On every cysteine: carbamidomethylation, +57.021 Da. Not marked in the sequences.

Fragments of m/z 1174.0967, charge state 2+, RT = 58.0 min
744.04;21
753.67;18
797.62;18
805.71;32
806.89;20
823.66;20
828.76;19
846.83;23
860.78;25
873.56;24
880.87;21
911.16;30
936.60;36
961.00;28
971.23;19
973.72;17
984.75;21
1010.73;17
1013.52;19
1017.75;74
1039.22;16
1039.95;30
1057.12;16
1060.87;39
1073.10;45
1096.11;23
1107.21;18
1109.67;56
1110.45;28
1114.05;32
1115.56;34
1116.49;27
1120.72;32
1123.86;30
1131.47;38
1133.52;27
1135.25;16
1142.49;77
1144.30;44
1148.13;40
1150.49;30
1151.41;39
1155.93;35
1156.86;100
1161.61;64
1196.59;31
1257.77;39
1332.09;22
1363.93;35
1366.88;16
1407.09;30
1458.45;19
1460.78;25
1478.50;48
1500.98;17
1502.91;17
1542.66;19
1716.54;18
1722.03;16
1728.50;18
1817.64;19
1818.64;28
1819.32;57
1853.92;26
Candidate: TTGPATPAGDFGITPEQLVIM(ox)SK - 90%
Modifications: oxidation on M21
Molecular formula: C103H167N25O35S
Theoretical neutral mass: 2346.1777 Da
Precursor error: +0.5 ppm
Share of listed intensity explained: 14%
Backbone bonds with an ion: 7 of 22
Peak annotations:
797.62	y14++
1073.10	y21++
1123.86	y22++
1161.61	y10+
1460.78	y13-H2O+
1478.50	y13+
1722.03	y16+
1853.92	b19+

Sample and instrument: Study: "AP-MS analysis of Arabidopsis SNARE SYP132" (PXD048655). The sample is from Arabidopsis thaliana. Protease used: trypsin. Mass spectrometer LTQ Orbitrap Elite, fragmentation CID. Expect fragment mass errors of up to 0.5 m/z.